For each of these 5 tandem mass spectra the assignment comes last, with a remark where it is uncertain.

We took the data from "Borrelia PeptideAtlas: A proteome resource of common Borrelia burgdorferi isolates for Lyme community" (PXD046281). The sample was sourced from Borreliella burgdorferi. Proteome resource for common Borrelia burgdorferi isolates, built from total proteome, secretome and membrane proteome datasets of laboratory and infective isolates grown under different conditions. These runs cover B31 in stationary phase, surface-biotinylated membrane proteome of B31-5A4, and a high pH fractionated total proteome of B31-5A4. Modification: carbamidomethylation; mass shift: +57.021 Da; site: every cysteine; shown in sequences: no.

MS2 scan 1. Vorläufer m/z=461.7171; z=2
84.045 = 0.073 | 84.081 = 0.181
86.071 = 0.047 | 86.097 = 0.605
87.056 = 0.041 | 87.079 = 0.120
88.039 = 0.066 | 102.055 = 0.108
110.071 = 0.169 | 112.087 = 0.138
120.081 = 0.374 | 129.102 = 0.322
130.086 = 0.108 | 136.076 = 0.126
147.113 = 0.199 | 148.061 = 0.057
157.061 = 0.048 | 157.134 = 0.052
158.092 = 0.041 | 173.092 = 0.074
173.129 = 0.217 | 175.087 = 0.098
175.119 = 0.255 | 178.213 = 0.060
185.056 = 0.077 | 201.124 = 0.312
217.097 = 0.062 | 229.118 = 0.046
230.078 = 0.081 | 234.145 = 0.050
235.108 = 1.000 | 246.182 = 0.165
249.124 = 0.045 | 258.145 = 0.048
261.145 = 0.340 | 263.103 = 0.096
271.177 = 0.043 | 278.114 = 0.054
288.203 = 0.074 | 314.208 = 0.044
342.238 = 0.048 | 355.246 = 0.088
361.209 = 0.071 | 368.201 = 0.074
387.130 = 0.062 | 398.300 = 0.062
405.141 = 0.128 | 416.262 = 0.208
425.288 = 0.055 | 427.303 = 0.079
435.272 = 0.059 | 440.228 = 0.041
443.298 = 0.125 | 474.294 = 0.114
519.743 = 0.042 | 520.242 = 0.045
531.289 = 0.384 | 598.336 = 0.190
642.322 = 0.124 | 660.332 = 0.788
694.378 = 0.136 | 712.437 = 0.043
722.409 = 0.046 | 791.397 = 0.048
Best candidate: (+42.01)-GYEDQIR
Probability correct: 0.99
Lower-ranked matches: none found
Backbone bonds with an ion: 5 of 6 | Order taken from the database: G1-Y2
Matched peaks:
84.045 = 0.073 [imm(E-H2O)] | 84.081 = 0.181 [none]
86.071 = 0.047 [none] | 86.097 = 0.605 [imm(L/I)]
87.056 = 0.041 [none] | 87.079 = 0.120 [none]
88.039 = 0.066 [imm(D)] | 102.055 = 0.108 [imm(E)]
110.071 = 0.169 [none] | 112.087 = 0.138 [imm(R-NH3)]
120.081 = 0.374 [none] | 129.102 = 0.322 [none]
130.086 = 0.108 [none] | 136.076 = 0.126 [imm(Y)]
147.113 = 0.199 [none] | 148.061 = 0.057 [none]
157.061 = 0.048 [none] | 157.134 = 0.052 [none]
158.092 = 0.041 [y1-NH3] | 173.092 = 0.074 [none]
173.129 = 0.217 [none] | 175.087 = 0.098 [none]
175.119 = 0.255 [y1] | 178.213 = 0.060 [none]
185.056 = 0.077 [none] | 201.124 = 0.312 [none]
217.097 = 0.062 [none] | 229.118 = 0.046 [none]
230.078 = 0.081 [none] | 234.145 = 0.050 [none]
235.108 = 1.000 [a2] | 246.182 = 0.165 [none]
249.124 = 0.045 [none] | 258.145 = 0.048 [none]
261.145 = 0.340 [none] | 263.103 = 0.096 [b2]
271.177 = 0.043 [y2-NH3] | 278.114 = 0.054 [none]
288.203 = 0.074 [y2] | 314.208 = 0.044 [none]
342.238 = 0.048 [none] | 355.246 = 0.088 [none]
361.209 = 0.071 [none] | 368.201 = 0.074 [none]
387.130 = 0.062 [none] | 398.300 = 0.062 [none]
405.141 = 0.128 [none] | 416.262 = 0.208 [y3]
425.288 = 0.055 [none] | 427.303 = 0.079 [none]
435.272 = 0.059 [none] | 440.228 = 0.041 [none]
443.298 = 0.125 [none] | 474.294 = 0.114 [none]
519.743 = 0.042 [none] | 520.242 = 0.045 [none]
531.289 = 0.384 [y4] | 598.336 = 0.190 [none]
642.322 = 0.124 [y5-H2O] | 660.332 = 0.788 [y5]
694.378 = 0.136 [none] | 712.437 = 0.043 [none]
722.409 = 0.046 [none] | 791.397 = 0.048 [none]

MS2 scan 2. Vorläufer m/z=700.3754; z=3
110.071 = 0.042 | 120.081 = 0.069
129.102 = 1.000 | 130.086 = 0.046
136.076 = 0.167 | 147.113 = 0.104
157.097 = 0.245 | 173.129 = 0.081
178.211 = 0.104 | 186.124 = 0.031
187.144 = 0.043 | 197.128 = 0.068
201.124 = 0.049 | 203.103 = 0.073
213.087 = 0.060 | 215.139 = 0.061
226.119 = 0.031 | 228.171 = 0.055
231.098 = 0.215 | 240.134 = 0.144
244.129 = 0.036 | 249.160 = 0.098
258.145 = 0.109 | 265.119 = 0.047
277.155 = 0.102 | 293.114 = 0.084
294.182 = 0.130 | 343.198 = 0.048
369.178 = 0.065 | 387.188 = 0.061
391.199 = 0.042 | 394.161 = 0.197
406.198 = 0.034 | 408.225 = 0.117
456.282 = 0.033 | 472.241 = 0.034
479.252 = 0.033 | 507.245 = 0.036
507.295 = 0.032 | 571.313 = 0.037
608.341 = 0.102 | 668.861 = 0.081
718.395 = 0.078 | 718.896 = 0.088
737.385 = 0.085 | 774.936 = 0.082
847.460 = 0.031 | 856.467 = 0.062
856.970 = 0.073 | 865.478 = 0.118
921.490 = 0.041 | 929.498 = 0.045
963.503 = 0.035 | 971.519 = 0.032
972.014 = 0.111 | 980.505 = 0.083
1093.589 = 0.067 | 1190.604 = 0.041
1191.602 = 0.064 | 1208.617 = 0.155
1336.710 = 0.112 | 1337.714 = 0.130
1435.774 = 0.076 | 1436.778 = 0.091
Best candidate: (+42.01)-ITEYIVKDIDKETVNFK selected as M+2
Probability correct: 0.99
Lower-ranked matches: none found
Backbone bonds with an ion: 15 of 16 | Order taken from the database: T2-E3
Matched peaks:
110.071 = 0.042 [none] | 120.081 = 0.069 [imm(F)]
129.102 = 1.000 [y1-H2O] | 130.086 = 0.046 [y1-NH3]
136.076 = 0.167 [imm(Y)] | 147.113 = 0.104 [y1]
157.097 = 0.245 [none] | 173.129 = 0.081 [none]
178.211 = 0.104 [none] | 186.124 = 0.031 [none]
187.144 = 0.043 [none] | 197.128 = 0.068 [none]
201.124 = 0.049 [none] | 203.103 = 0.073 [none]
213.087 = 0.060 [none] | 215.139 = 0.061 [none]
226.119 = 0.031 [none] | 228.171 = 0.055 [none]
231.098 = 0.215 [none] | 240.134 = 0.144 [none]
244.129 = 0.036 [none] | 249.160 = 0.098 [none]
258.145 = 0.109 [none] | 265.119 = 0.047 [none]
277.155 = 0.102 [y2-NH3] | 293.114 = 0.084 [none]
294.182 = 0.130 [y2] | 343.198 = 0.048 [internal-VKD]
369.178 = 0.065 [none] | 387.188 = 0.061 [none]
391.199 = 0.042 [y3-NH3] | 394.161 = 0.197 [internal-TEY]
406.198 = 0.034 [internal-EYI] | 408.225 = 0.117 [y3]
456.282 = 0.033 [internal-IVKD] | 472.241 = 0.034 [internal-KDID]
479.252 = 0.033 [none] | 507.245 = 0.036 [internal-TEYI]
507.295 = 0.032 [y4] | 571.313 = 0.037 [y14³⁺]
608.341 = 0.102 [y5] | 668.861 = 0.081 [y11²⁺]
718.395 = 0.078 [y12²⁺] | 718.896 = 0.088 [y12²⁺ 13C]
737.385 = 0.085 [y6] | 774.936 = 0.082 [y13²⁺]
847.460 = 0.031 [none] | 856.467 = 0.062 [y14²⁺]
856.970 = 0.073 [y14²⁺ 13C] | 865.478 = 0.118 [y7]
921.490 = 0.041 [none] | 929.498 = 0.045 [none]
963.503 = 0.035 [none] | 971.519 = 0.032 [y16²⁺]
972.014 = 0.111 [y16²⁺ 13C] | 980.505 = 0.083 [y8]
1093.589 = 0.067 [y9] | 1190.604 = 0.041 [y10-H2O]
1191.602 = 0.064 [y10-H2O 13C] | 1208.617 = 0.155 [y10]
1336.710 = 0.112 [y11] | 1337.714 = 0.130 [y11 13C]
1435.774 = 0.076 [y12] | 1436.778 = 0.091 [y12 13C]

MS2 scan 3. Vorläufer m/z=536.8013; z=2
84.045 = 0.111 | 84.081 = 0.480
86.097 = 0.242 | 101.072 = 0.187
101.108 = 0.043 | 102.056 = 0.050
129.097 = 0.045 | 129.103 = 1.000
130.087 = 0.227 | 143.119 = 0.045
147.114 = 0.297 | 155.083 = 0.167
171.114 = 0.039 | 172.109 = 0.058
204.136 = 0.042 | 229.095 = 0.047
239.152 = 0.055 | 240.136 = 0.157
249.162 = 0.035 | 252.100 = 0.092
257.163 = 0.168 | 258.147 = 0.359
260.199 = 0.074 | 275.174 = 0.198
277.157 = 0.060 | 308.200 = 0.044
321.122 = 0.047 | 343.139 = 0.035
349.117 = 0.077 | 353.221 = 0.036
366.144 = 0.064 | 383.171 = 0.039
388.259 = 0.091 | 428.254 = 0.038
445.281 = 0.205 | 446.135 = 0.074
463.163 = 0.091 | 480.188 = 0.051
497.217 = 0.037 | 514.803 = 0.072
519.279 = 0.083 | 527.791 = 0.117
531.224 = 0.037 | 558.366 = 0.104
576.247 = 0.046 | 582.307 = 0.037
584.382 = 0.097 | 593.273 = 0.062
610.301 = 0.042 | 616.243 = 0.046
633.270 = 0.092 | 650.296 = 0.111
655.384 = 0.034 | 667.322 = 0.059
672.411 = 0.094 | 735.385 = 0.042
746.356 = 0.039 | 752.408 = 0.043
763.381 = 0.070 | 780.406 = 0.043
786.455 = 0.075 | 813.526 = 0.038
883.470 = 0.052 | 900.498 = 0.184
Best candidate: no confident match

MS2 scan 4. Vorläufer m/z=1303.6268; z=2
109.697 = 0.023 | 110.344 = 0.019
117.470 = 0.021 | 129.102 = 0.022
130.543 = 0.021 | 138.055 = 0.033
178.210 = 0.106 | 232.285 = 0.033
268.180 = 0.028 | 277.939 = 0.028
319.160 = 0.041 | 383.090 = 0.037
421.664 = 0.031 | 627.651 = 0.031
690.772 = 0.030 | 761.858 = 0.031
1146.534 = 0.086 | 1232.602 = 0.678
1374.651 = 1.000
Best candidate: unassigned

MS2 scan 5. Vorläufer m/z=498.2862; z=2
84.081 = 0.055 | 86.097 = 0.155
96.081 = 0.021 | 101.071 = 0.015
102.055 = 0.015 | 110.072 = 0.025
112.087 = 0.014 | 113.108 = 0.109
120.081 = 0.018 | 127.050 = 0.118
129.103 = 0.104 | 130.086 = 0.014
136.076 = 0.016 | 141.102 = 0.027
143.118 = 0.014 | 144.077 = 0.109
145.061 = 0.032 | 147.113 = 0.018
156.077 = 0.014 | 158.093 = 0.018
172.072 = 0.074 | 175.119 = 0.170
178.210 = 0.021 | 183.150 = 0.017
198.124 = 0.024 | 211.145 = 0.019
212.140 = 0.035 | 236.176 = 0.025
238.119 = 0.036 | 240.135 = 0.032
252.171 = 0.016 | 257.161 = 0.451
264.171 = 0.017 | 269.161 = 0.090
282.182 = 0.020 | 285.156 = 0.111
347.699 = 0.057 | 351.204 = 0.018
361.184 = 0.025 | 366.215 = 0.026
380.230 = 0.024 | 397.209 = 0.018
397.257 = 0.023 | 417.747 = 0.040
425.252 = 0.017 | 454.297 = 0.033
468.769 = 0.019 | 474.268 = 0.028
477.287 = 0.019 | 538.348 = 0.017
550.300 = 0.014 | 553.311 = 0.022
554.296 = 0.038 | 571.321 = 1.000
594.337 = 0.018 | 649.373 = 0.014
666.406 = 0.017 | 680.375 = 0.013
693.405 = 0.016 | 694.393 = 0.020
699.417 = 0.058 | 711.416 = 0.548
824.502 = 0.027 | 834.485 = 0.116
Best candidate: (+42.01)-ELLYFIR
Probability correct: 0.90
Lower-ranked matches: none found
Backbone bonds with an ion: 3 of 6 | Order taken from the database: L3-I6
Matched peaks:
84.081 = 0.055 [none] | 86.097 = 0.155 [imm(L/I)]
96.081 = 0.021 [none] | 101.071 = 0.015 [none]
102.055 = 0.015 [imm(E)] | 110.072 = 0.025 [none]
112.087 = 0.014 [imm(R-NH3)] | 113.108 = 0.109 [none]
120.081 = 0.018 [imm(F)] | 127.050 = 0.118 [none]
129.103 = 0.104 [none] | 130.086 = 0.014 [none]
136.076 = 0.016 [imm(Y)] | 141.102 = 0.027 [none]
143.118 = 0.014 [none] | 144.077 = 0.109 [none]
145.061 = 0.032 [none] | 147.113 = 0.018 [none]
156.077 = 0.014 [none] | 158.093 = 0.018 [y1-NH3]
172.072 = 0.074 [none] | 175.119 = 0.170 [y1]
178.210 = 0.021 [none] | 183.150 = 0.017 [none]
198.124 = 0.024 [none] | 211.145 = 0.019 [none]
212.140 = 0.035 [none] | 236.176 = 0.025 [none]
238.119 = 0.036 [none] | 240.135 = 0.032 [none]
252.171 = 0.016 [none] | 257.161 = 0.451 [none]
264.171 = 0.017 [none] | 269.161 = 0.090 [none]
282.182 = 0.020 [none] | 285.156 = 0.111 [none]
347.699 = 0.057 [y5-NH3²⁺] | 351.204 = 0.018 [none]
361.184 = 0.025 [none] | 366.215 = 0.026 [none]
380.230 = 0.024 [b3-H2O] | 397.209 = 0.018 [none]
397.257 = 0.023 [none] | 417.747 = 0.040 [none]
425.252 = 0.017 [none] | 454.297 = 0.033 [none]
468.769 = 0.019 [none] | 474.268 = 0.028 [none]
477.287 = 0.019 [none] | 538.348 = 0.017 [none]
550.300 = 0.014 [none] | 553.311 = 0.022 [none]
554.296 = 0.038 [none] | 571.321 = 1.000 [none]
594.337 = 0.018 [none] | 649.373 = 0.014 [none]
666.406 = 0.017 [none] | 680.375 = 0.013 [none]
693.405 = 0.016 [none] | 694.393 = 0.020 [y5-NH3]
699.417 = 0.058 [none] | 711.416 = 0.548 [y5]
824.502 = 0.027 [y6] | 834.485 = 0.116 [none]